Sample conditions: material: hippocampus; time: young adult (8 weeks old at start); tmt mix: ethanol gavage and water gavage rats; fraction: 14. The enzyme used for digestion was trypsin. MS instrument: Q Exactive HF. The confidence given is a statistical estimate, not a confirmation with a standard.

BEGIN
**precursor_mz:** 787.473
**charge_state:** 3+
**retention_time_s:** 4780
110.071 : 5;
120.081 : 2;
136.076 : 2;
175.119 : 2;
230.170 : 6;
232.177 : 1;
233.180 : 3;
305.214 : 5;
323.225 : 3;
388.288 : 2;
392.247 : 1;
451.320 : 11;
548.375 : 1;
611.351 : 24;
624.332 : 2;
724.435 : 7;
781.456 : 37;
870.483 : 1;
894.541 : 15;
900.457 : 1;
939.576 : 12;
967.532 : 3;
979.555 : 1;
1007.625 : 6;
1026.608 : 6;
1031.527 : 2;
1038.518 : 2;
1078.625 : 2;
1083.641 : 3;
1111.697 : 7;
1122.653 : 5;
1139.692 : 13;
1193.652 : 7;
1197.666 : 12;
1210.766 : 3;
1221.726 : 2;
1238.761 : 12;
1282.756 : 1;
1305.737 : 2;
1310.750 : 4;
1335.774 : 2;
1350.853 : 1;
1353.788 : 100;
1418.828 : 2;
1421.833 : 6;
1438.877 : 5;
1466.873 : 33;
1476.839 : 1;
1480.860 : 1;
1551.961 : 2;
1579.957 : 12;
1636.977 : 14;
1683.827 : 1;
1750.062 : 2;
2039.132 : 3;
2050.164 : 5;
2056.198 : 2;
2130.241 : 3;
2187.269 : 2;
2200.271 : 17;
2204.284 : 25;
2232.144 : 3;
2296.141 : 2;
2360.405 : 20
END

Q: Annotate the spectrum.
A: 451.320 = y1+ +K[TMTpro], 611.351 = y2+ +C[Carbamidomethyl], 724.435 = y3+ +I, 781.456 = y4+ +G, 894.541 = y5+ +I, 1007.625 = y6+ +I, 1122.653 = y7+ +D, 1221.726 = y8+ +V, 1421.833 = y10+ +SL, 392.247 = b1+ +[TMTpro]-S, 939.576 = b3+ +K[TMTpro]D, 1026.608 = b4+ +S, 1139.692 = b5+ +L, 1238.761 = b6+ +V, 1353.788 = b7+ +D, 1466.873 = b8+ +I, 1579.957 = b9+ +I, 1636.977 = b10+ +G, 1750.062 = b11+ +I, 1335.774 = b7-H2O+, 1111.697 = a5+, 1210.766 = a6+, 1438.877 = a8+, 1551.961 = a9+, 2360.405 = prec+, 305.214 = intact tag

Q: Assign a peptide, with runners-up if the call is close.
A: [TMTpro]-SK[TMTpro]DSLVDIIGIC[Carbamidomethyl]K[TMTpro]
ID confidence: 99%

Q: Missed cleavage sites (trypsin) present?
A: The number of missed sites is 1: after K2.